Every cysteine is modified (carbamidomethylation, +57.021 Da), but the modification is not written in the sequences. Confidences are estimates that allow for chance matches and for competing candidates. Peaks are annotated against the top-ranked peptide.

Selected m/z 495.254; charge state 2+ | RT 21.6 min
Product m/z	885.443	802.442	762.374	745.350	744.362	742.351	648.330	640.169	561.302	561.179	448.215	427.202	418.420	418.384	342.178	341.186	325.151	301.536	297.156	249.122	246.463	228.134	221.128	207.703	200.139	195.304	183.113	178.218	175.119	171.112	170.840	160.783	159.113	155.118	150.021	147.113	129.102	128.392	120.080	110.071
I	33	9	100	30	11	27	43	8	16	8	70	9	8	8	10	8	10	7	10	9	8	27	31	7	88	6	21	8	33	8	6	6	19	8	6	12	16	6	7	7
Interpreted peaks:
mz,ion
175.119,y1
448.215,y4
561.302,y5
648.330,y6
762.374,y7
228.134,b2
342.178,b3
744.362,y7-H2O
745.350,y7-NH3
325.151,b3-NH3
200.139,a2
171.112,internal IG
Putative peptide: NLNSIGSER (confidence 99%)
Molecular formula: C39H68N14O16 | Bond coverage: 5 of 8 | Source protein: Uncharacterized protein (Fjoh_2051, A5FI91) | Organism: Flavobacterium johnsoniae | Measured neutral mass: 988.493 Da

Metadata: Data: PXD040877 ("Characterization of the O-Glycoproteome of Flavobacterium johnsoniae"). Derived from Flavobacterium johnsoniae UW101. Sample details: strain: UW101; extract: SDS-PAGE gel bands, trypsin digest. Digest: trypsin. The data come from Orbitrap Fusion Lumos.